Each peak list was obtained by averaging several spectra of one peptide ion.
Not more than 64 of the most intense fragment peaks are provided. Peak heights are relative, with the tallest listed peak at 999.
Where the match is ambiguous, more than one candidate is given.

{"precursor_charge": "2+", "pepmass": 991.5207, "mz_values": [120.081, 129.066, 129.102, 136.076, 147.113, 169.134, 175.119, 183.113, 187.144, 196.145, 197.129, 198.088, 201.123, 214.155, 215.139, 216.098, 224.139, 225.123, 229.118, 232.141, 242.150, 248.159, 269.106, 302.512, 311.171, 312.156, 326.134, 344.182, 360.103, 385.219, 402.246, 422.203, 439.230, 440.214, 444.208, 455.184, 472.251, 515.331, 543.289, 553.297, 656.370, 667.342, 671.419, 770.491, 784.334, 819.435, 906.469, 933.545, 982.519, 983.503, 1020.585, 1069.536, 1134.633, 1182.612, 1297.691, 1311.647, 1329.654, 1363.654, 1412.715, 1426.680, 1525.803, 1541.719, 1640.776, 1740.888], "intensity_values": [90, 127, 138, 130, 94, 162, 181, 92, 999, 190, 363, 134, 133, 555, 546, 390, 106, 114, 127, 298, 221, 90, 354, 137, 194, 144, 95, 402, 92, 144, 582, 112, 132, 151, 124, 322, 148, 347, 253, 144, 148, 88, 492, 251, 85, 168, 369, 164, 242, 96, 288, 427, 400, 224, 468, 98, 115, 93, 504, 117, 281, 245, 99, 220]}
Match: QISQLDYNSYVGVIGIGR
ID confidence: 99%
Bond coverage: 13 of 17 | Order not fixed by the main ion series: Q1-I2, S3-Q4, G12-V13, G15-I16
Peak assignments: 175.119: y1, 232.141: y2, 402.246: y4, 515.331: y5, 671.419: y7, 770.491: y8, 933.545: y9, 1020.585: y10, 1134.633: y11, 1297.691: y12, 1412.715: y13, 1525.803: y14, 1740.888: y16, 242.150: b2, 385.219: y4-17, 224.139: b2-18, 225.123: b2-17, 311.171: b3-18, 312.156: b3-17, 439.230: b4-18, 440.214: b4-17, 553.297: b5-17, 667.342: b6-18, 214.155: a2, 982.519: prec-18^2+, 183.113: int IS-18, 198.088: int SQ-18, 201.123: int IS, 216.098: int SQ, 229.118: int LD, 444.208: int SQLD, 136.076: imm Y

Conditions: The sample was taken from Escherichia coli. Fragmentation was carried out by HCD.